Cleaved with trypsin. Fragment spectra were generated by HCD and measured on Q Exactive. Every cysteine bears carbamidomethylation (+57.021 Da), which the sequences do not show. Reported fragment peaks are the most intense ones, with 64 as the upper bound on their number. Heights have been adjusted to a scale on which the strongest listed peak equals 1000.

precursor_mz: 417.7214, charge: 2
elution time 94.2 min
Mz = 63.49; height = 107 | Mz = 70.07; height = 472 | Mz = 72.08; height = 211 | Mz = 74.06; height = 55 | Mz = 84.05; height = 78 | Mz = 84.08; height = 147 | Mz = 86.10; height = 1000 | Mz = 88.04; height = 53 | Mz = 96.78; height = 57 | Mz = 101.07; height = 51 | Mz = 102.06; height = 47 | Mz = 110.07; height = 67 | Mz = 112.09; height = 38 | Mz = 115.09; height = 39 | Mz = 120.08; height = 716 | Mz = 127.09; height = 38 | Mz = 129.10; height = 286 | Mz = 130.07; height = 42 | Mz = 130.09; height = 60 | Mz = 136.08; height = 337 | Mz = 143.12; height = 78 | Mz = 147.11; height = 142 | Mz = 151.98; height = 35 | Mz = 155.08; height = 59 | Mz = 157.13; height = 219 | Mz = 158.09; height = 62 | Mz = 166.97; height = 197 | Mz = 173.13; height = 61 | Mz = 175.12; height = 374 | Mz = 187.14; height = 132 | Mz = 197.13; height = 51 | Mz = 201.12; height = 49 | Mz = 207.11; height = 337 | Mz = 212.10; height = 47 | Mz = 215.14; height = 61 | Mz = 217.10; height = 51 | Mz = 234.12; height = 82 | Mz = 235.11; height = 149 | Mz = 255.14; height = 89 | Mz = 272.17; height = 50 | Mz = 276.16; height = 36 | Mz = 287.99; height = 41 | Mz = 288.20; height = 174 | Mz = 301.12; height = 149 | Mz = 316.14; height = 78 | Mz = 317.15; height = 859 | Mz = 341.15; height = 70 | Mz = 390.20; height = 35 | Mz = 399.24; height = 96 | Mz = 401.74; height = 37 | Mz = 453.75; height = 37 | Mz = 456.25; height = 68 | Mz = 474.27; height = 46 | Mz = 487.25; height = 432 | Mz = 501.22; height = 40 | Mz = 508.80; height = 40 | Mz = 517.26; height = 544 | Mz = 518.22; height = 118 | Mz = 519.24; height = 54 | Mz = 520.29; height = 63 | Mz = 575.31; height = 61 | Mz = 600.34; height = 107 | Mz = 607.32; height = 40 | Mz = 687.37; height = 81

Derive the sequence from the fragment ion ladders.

The precursor at m/z 417.7214, charge 2+, has a neutral mass of 833.428 Da.

Stepping through the y ions from the C-terminus, beginning from water plus a proton (19.018):
y1 147.11: +128.09 = K
y2 276.16: +129.05 = E
y3 390.20: +114.04 = N
y4 487.25: +97.05 = P
y5 600.34: +113.09 = L/I
y6 687.37: +87.03 = S
Final y -> MH+: 147.07 = F

We match the spectrum to FSIPNEK, calculated mass 833.428 Da. The mass differences alone cannot distinguish L from I.

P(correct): 99%
Interpreted peaks: immonium P 70.07, immonium E-H2O 84.05, immonium K-NH3 84.08, immonium L/I 86.10, immonium E 102.06, immonium F 120.08, y1-H2O 129.10, y1-NH3 130.09, y1 147.11, a2 207.11, b2-H2O 217.10, b2 235.11, y2 276.16, internal PNE 341.15, y3 390.20, y4 487.25, y5 600.34, y6 687.37